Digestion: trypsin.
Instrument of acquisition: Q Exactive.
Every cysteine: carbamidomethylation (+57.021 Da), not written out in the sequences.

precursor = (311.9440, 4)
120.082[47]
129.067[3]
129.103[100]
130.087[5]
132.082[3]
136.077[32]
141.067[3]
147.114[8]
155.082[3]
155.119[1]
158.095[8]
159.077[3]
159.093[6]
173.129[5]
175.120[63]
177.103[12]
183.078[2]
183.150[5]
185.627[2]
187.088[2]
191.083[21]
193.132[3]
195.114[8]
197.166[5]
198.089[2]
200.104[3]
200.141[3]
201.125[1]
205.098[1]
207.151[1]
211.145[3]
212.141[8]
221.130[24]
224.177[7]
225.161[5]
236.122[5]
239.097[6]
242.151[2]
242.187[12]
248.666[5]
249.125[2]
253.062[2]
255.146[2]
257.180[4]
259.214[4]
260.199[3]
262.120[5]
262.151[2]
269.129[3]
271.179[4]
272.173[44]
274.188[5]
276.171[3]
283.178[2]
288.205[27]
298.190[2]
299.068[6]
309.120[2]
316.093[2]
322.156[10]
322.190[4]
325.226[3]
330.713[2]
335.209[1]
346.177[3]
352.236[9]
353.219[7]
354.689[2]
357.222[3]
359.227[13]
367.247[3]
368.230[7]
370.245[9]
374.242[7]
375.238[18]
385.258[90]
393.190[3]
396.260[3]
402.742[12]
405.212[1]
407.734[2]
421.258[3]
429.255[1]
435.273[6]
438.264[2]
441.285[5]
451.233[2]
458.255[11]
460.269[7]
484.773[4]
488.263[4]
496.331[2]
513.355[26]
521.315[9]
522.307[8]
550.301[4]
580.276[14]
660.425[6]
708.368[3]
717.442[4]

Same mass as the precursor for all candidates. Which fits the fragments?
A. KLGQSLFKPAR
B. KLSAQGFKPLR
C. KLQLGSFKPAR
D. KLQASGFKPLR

D
Matched b and y ion counts: 2 for A, 11 for B, 5 for C and 16 for D.

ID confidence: 0.99
Assignments: 385.26 is y3 | 175.12 is y1 | 120.08 is immonium F | 288.21 is y2 | 513.36 is y4 | 359.23 is y6^2+ | 177.10 is internal GF-28 | 402.74 is y7^2+ | 242.19 is b2 | 370.25 is b3 | 352.24 is b3-18 | 158.10 is y1-17 | 212.14 is b4-18^2+ | 224.18 is b2-18 | 368.23 is y3-17 | 353.22 is b3-17 | 660.43 is y5 | 248.67 is y4-17^2+ | 225.16 is b2-17 | 441.29 is b4 | 183.15 is internal PL-28 | 257.18 is y4^2+ | 271.18 is y2-17 | 717.44 is y6 | 141.07 is internal AS-18 | 367.25 is y3-18 | 193.13 is y3^2+ | 211.15 is internal PL | 276.17 is internal FK | 200.10 is internal QA | 159.08 is internal AS | 242.15 is internal LQ | 496.33 is y4-17 | 438.26 is y8^2+ | 185.63 is b3^2+ | 330.71 is y5^2+ | 429.26 is y8-18^2+ | 205.10 is internal GF